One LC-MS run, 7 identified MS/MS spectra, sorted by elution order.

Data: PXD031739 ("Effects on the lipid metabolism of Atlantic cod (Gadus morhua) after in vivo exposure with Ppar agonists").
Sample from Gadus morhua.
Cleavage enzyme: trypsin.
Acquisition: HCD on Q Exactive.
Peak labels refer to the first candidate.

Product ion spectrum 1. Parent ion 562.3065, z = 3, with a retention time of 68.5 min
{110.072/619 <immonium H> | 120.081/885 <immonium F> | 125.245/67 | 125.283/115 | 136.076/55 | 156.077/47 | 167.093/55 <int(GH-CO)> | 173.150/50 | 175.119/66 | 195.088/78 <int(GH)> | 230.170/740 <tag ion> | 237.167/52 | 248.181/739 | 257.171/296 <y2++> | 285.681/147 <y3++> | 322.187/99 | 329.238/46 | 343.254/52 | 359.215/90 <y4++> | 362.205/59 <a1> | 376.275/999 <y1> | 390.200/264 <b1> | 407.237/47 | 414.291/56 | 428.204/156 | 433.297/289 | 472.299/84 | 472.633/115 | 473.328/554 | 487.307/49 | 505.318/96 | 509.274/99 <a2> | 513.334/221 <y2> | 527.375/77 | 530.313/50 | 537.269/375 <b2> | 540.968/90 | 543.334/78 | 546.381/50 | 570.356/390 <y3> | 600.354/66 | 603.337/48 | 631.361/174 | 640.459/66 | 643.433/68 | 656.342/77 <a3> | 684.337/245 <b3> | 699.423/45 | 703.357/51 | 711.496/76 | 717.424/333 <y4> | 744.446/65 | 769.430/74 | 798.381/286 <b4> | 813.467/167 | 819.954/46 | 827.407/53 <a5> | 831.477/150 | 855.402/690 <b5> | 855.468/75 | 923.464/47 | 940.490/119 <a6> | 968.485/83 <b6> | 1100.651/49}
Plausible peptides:
1) (+229.16)-C(+57.02)FFNGIFGHK(+229.16), probability 99%
Error: +0.9 ppm
Matched intensity: 62%
Measured neutral mass: 1683.898 Da

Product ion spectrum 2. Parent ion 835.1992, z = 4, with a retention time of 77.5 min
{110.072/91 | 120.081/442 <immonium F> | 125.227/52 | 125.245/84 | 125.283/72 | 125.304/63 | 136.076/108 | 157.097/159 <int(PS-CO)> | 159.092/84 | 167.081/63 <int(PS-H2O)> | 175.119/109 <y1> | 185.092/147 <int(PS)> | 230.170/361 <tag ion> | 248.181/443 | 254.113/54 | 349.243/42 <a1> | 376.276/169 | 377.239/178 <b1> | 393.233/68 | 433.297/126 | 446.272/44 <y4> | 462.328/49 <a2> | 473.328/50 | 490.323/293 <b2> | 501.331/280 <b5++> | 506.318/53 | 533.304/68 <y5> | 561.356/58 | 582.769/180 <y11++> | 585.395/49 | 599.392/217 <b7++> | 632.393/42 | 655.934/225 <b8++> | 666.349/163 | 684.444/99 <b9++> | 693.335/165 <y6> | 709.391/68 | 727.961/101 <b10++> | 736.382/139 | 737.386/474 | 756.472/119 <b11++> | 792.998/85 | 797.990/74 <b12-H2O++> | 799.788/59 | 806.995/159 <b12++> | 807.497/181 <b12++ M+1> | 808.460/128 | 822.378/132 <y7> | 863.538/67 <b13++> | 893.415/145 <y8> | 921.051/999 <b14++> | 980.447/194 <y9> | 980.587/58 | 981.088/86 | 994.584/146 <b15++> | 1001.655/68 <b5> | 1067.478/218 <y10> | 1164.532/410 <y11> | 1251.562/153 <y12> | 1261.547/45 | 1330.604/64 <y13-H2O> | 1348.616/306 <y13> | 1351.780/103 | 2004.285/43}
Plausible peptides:
1) (+229.16)-FLPGK(+229.16)PVLGSGTLDFPSPSSAEC(+57.02)SSLAR at M+2, probability 99%
Matched intensity: 68%
Measured neutral mass: 3336.768 Da (M+2 peak)

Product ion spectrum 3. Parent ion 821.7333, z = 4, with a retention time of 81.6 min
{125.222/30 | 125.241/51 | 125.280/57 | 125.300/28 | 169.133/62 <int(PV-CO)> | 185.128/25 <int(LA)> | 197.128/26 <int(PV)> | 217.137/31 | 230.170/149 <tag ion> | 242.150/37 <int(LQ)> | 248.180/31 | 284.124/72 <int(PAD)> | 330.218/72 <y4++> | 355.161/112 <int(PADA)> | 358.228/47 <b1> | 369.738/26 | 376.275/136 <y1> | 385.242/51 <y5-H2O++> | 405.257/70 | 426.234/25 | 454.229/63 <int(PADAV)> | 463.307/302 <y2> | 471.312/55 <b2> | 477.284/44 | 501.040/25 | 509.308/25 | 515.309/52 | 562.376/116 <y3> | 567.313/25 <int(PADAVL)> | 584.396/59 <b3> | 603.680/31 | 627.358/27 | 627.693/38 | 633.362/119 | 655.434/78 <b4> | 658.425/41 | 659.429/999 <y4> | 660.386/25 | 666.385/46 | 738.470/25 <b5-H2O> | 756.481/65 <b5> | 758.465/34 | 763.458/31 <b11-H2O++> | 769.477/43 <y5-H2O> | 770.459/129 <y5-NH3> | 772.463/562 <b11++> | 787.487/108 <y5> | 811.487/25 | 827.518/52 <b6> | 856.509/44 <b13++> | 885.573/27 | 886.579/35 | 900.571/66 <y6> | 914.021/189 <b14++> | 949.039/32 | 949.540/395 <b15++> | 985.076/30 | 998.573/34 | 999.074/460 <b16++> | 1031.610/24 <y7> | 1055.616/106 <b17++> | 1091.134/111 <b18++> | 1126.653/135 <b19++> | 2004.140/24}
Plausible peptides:
1) (+229.16)-QLLATASGSQK(+229.16)PADAVLAAMLQPVSK(+229.16) at M+1, probability 99%
Matched intensity: 83%
Measured neutral mass: 3282.904 Da (M+1 peak)

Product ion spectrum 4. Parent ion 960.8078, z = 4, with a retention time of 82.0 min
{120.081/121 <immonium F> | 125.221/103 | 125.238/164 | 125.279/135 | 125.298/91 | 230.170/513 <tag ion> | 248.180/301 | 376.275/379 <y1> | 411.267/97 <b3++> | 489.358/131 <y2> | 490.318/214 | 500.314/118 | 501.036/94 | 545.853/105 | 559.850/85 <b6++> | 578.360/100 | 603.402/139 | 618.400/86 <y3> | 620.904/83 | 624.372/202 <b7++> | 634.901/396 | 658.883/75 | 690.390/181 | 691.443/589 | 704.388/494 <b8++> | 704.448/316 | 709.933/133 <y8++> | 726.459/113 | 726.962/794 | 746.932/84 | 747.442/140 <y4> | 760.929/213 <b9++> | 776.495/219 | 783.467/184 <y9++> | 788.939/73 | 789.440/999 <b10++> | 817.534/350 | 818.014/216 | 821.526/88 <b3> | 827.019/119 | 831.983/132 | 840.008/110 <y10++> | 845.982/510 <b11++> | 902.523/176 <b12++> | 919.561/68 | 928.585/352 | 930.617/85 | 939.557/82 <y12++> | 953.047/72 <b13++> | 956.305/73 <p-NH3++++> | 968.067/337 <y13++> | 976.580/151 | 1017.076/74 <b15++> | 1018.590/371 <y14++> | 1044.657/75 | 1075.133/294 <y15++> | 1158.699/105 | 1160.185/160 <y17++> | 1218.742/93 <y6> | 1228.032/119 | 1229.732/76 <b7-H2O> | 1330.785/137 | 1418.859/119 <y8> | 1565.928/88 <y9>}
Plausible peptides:
1) (+229.16)-FSK(+229.16)PTVEC(+57.02)LGILTGAQLFSLNK(+229.16)EELK(+229.16) at M+1, probability 99%
Matched intensity: 50%
Measured neutral mass: 3839.202 Da (M+1 peak)

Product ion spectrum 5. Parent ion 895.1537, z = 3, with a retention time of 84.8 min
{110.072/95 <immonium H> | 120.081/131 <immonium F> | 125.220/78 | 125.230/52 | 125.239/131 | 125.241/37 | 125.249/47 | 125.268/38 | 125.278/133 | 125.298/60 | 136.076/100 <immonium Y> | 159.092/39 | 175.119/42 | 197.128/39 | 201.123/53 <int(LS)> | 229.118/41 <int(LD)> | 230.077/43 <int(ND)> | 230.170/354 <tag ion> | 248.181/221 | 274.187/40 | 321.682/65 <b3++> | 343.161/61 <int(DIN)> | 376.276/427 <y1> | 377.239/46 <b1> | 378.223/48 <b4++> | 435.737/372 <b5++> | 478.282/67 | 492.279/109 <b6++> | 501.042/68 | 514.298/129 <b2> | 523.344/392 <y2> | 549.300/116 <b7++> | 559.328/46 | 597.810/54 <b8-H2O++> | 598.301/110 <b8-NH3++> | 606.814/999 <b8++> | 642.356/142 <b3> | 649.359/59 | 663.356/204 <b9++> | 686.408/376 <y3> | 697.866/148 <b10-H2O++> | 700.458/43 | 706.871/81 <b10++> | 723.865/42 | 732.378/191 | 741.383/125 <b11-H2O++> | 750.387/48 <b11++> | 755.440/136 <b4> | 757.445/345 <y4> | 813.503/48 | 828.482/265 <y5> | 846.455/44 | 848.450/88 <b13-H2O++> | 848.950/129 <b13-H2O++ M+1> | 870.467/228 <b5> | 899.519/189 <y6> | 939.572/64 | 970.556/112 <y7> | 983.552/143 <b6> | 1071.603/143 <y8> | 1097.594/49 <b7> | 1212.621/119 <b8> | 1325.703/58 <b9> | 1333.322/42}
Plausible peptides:
1) (+229.16)-FHQLDINDLSSITAAAAYFK(+229.16), probability 99%
Error: -1.1 ppm
Matched intensity: 80%
Measured neutral mass: 2682.439 Da

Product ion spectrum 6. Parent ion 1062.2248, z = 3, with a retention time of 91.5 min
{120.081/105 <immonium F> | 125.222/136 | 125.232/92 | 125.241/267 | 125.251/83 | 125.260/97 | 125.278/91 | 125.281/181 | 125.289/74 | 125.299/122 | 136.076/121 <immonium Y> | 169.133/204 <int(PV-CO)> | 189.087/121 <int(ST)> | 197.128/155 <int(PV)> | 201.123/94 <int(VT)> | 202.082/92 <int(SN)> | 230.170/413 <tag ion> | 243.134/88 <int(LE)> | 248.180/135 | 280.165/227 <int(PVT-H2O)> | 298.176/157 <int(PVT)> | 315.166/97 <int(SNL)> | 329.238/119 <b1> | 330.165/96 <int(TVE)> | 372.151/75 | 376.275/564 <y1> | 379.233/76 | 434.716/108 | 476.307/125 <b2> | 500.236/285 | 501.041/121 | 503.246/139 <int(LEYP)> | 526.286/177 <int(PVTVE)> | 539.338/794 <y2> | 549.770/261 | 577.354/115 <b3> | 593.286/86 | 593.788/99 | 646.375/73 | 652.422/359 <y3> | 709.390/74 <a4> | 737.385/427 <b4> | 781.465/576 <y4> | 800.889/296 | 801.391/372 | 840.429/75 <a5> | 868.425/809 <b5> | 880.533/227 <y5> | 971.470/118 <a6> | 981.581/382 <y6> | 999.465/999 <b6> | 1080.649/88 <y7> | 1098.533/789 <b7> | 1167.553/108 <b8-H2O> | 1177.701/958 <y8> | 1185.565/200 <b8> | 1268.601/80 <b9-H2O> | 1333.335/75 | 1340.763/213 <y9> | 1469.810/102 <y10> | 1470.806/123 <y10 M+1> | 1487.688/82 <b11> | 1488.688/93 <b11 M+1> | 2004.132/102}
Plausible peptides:
1) (+229.16)-VFTC(+57.02)MMVSTSNLLEYPVTVEIYK(+229.16) at M+2, probability 99%
Matched intensity: 77%
Measured neutral mass: 3183.653 Da (M+2 peak)

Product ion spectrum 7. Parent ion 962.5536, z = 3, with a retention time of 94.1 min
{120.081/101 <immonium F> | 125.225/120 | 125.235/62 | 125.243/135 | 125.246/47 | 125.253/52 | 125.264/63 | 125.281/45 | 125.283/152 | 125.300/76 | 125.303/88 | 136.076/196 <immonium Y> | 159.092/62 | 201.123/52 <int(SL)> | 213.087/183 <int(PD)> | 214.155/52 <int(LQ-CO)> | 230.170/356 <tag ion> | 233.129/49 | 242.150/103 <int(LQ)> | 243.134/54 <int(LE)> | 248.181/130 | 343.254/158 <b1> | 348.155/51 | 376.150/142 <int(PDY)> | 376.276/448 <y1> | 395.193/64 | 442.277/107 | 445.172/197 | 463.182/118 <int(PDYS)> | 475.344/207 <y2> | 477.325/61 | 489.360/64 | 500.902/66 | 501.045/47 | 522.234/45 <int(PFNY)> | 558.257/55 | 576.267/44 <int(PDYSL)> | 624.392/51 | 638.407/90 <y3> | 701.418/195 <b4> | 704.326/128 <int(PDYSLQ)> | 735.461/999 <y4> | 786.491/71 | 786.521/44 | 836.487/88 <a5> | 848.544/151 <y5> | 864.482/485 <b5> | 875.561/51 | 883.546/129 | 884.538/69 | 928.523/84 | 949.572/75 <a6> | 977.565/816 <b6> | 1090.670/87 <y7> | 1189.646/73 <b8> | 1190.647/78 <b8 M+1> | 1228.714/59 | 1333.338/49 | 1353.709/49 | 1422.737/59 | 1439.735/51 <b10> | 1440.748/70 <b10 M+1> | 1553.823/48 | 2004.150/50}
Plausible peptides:
1) (+229.16)-LPFNYIPDYSLQILELPYVK(+229.16) at M+2, probability 98%
Matched intensity: 68%
Measured neutral mass: 2884.639 Da (M+2 peak)